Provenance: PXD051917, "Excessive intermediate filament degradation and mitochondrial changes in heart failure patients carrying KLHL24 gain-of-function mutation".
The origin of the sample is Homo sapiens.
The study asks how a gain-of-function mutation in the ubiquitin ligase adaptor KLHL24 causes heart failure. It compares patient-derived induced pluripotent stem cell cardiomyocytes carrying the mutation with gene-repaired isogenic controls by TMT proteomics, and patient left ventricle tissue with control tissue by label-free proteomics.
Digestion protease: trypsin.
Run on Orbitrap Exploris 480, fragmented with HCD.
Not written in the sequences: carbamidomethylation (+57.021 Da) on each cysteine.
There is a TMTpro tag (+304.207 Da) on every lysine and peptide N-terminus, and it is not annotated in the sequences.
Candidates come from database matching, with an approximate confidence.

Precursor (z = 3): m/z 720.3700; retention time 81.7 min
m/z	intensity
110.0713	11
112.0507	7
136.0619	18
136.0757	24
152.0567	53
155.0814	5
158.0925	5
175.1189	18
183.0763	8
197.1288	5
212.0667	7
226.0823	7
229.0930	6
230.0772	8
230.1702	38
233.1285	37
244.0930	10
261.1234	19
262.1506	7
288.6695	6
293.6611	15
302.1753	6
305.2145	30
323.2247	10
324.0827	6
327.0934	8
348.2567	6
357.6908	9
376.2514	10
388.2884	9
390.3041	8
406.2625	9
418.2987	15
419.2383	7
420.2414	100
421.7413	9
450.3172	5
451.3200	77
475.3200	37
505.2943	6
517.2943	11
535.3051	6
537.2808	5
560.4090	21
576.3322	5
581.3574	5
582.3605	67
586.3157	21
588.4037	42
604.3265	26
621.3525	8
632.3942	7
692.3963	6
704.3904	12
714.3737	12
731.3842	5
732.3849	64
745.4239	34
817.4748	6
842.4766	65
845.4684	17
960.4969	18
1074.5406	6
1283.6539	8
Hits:
1) DPSQIDNNEPYMK (confidence 99%)
Molecular formula: C81[13C]14H149N19[15N]4O31S
Calculated mass: 2158.0862 Da
Precursor error: +0.9 ppm
Share of listed intensity explained: 59%
Taxon: Homo sapiens
Stretches of unproven order: N8-E9
Peaks accounted for: [(136.0757, "immonium Y"), (226.0823, "internal NE-H2O"), (229.0930, "internal NN"), (230.0772, "internal DN"), (233.1285, "internal PY-CO"), (244.0930, "internal NE"), (261.1234, "internal PY"), (305.2145, "tag ion"), (420.2414, "b1"), (421.7413, "y4^2"), (451.3200, "y1"), (517.2943, "b2"), (576.3322, "a3"), (582.3605, "y2"), (586.3157, "b3-H2O"), (604.3265, "b3"), (704.3904, "a4"), (732.3849, "b4"), (745.4239, "y3"), (817.4748, "a5"), (842.4766, "y4"), (845.4684, "b5"), (960.4969, "b6"), (1074.5406, "b7")]